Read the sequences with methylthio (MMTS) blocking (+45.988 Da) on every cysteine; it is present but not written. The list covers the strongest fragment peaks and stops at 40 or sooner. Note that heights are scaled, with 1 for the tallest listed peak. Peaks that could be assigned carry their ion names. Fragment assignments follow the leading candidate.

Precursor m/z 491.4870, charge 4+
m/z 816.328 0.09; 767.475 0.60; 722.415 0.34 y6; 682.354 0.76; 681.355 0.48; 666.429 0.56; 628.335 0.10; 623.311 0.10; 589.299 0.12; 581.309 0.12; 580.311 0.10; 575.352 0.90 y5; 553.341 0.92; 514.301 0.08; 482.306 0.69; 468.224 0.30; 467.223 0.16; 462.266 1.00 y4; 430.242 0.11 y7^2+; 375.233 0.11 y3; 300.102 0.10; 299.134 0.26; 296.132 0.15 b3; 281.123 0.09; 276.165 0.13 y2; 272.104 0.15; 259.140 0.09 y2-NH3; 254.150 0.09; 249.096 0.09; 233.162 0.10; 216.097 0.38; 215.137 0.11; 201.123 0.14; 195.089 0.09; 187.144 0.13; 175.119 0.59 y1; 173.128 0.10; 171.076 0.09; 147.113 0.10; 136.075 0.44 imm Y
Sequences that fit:
1) TGHTGKDYDEHFLSVTR | confident, 99%
Mods: none
Elemental formula: C85H127N25O29
Calculated mass: 1961.9232 Da
Precursor error: -2.2 ppm
Matched intensity: 35%
Protein match: Inhibitory regulator protein IRA2 (IRA2, P19158)
Residues: 553-569
Species: Saccharomyces cerevisiae
Order taken from the database: T1-H3, T4-E10
Further peaks fit a co-eluting peptide: NTTIAPPIR, 2+, precursor 491.79. Ions: b2 216.097, y4 482.306, y5 553.341, y6 666.429, y7 767.475

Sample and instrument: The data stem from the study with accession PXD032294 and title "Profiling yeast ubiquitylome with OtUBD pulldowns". The sample material stems from Saccharomyces cerevisiae. The sample: material: whole cell lysate, affinity pulldown eluate; medium: YPD; time: mid-exponential phase. Proteins were subjected to digestion with trypsin. The experiment used Q Exactive as its mass spectrometer.